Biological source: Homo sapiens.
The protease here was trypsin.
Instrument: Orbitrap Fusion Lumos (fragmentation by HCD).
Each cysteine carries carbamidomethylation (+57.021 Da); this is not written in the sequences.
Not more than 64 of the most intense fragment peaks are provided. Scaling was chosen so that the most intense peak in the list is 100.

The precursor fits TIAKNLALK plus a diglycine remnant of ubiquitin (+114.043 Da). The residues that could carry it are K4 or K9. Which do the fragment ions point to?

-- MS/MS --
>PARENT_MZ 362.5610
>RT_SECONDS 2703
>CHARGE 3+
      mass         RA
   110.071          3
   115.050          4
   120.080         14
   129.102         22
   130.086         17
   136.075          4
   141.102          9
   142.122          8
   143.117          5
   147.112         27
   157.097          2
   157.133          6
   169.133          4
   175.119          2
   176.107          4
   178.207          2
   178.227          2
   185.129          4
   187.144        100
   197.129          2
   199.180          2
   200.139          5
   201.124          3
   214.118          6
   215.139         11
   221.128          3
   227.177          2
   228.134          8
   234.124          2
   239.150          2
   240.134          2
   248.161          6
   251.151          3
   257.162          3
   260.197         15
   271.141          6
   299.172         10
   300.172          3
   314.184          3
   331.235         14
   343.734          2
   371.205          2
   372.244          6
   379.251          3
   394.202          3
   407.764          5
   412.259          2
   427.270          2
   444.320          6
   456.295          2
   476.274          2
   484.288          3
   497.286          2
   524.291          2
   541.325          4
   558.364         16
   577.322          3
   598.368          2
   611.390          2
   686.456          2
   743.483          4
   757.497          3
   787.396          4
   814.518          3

K4 carries the modification: TIAK(+114.04)NLALK. Judged by y1 at 147.112, y2 at 260.197 and y3 at 331.235, the fit is to K4 and not to K9.

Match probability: 99%
Fragment ions: [(187.144, "a2"), (147.112, "y1"), (129.102, "y1-H2O"), (130.086, "y1-NH3"), (558.364, "y5"), (260.197, "y2"), (331.235, "y3"), (215.139, "b2"), (299.172, "int(NLA)"), (228.134, "int(NL)"), (157.133, "int(IA-CO)"), (444.320, "y4"), (200.139, "int(NL-CO)"), (185.129, "int(IA)"), (314.184, "int(AK(+114.04))"), (412.259, "int(NLAL)"), (197.129, "b2-H2O"), (427.270, "int(IAK(+114.04))")]